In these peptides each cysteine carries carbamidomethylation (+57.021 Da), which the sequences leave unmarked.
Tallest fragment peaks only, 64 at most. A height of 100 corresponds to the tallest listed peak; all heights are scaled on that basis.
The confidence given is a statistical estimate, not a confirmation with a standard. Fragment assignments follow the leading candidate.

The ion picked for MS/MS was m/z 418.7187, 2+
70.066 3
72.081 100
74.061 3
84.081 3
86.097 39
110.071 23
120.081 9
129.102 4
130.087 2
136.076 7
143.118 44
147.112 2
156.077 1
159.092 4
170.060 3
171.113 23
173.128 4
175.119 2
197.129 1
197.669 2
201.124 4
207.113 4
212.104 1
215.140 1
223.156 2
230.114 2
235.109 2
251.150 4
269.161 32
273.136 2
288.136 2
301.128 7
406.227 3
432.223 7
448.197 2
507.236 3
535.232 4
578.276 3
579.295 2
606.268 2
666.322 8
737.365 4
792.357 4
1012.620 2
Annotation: immonium V at 72.081; immonium L/I at 86.097; immonium H at 110.071; immonium F at 120.081; immonium Y at 136.076; a2 at 143.118; b2 at 171.113; internal-SF-28 at 207.113; internal-SF at 235.109; y2-18 at 251.150; y2 at 269.161; internal-YH-28 at 273.136; internal-YH at 301.128; y3 at 432.223; internal-FYH at 448.197; internal-SFYH at 535.232; y4 at 579.295; y5 at 666.322; y6 at 737.365
Assignment: VASFYHL - very strong, 98%
Modifications: none
Error: +0.0 ppm
Share of listed intensity explained: 83%
Backbone bonds with an ion: 5 of 6
Source protein: Importin N-terminal domain-containing protein (SMACR_04482, A0A8S9A044)
Protein's organism: Sordaria macrospora
Precursor neutral mass: 835.423 Da
Specificity: one end was not made by the enzyme
Stretches of unproven order: H6-L7

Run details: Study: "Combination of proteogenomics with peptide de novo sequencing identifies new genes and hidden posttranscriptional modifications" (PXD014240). Organism: Sordaria macrospora. Enzyme used for proteolysis: trypsin.